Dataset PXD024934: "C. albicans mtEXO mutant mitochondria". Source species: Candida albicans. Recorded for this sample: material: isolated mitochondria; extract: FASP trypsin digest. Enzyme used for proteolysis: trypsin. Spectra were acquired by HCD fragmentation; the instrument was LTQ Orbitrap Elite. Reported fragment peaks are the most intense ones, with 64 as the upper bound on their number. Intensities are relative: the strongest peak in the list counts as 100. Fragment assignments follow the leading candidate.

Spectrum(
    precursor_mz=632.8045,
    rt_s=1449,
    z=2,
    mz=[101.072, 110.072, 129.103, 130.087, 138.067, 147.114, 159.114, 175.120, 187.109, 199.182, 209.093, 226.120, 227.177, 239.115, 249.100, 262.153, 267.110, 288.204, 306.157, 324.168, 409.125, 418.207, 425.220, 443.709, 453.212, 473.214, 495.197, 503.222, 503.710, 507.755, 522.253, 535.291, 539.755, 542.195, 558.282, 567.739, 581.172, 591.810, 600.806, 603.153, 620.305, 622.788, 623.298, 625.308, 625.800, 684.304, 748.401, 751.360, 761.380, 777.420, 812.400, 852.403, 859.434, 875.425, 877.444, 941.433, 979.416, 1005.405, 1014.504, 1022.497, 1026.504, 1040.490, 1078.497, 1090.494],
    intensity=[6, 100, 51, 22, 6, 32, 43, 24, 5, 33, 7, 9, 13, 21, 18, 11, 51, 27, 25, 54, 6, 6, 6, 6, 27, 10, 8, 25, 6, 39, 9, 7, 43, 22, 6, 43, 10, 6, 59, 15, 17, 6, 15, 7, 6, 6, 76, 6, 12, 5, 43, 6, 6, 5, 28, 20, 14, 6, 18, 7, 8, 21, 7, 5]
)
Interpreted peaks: no ion series assigned
Possible sequences: none found